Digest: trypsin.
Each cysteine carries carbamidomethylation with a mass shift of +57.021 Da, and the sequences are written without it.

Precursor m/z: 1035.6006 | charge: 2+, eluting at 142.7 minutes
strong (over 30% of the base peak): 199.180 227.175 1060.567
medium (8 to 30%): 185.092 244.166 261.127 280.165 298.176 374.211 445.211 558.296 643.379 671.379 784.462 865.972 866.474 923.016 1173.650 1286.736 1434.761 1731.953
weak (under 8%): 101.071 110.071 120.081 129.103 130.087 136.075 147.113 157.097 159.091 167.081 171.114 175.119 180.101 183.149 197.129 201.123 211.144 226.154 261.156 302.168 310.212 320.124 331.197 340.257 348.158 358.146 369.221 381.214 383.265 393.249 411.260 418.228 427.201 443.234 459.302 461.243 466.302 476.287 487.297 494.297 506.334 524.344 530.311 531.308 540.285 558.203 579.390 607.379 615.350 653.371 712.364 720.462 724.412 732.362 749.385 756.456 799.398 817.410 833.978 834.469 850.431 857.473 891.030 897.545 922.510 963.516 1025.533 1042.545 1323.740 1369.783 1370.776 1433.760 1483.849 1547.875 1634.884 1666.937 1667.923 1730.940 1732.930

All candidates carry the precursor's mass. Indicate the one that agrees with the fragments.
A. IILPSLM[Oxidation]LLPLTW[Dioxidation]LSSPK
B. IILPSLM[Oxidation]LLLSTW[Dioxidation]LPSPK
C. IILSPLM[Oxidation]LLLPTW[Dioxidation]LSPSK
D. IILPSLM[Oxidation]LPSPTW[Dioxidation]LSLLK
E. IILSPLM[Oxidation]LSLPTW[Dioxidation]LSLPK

A
Series b and y, matched ions: 20 for A, 15 for B, 18 for C, 12 for D and 13 for E.

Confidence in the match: very likely, 90%
Peak annotations:
1060.57 → y(9)
227.18 → b(2)
199.18 → a(2)
558.30 → internal PSLM[Oxidation]L
671.38 → internal PSLM[Oxidation]LL
445.21 → internal PSLM[Oxidation]
1173.65 → y(10)
244.17 → y(2)
374.21 → internal LM[Oxidation]L
1286.74 → y(11)
298.18 → internal LPS
280.17 → internal LPS-H2O
865.97 → y(15)^2
185.09 → internal PS
784.46 → b(7)
1434.76 → y(12) isotope
261.13 → internal LM[Oxidation]
1433.76 → y(12)
129.10 → y(1)-H2O
167.08 → internal PS-H2O
159.09 → immonium W
340.26 → b(3)
850.43 → y(7)
331.20 → y(3)
749.39 → y(6)
1666.94 → y(15)-CH4SO
183.15 → internal LP-CO
211.14 → internal LP
1730.94 → y(15)
411.26 → internal ILPS
147.11 → y(1)
226.15 → y(2)-H2O
922.51 → y(16)^2
157.10 → internal PS-CO
897.55 → b(8)
833.98 → y(15)-CH4SO^2
1042.55 → y(9)-H2O
732.36 → y(6)-NH3
418.23 → y(4)
531.31 → y(5)
524.34 → b(5)
461.24 → internal SLM[Oxidation]L
963.52 → y(8)
506.33 → b(5)-H2O
487.30 → internal LM[Oxidation]LL
720.46 → b(7)-CH4SO
348.16 → internal SLM[Oxidation]
130.09 → y(1)-NH3
201.12 → internal SL
320.12 → internal TW[Dioxidation]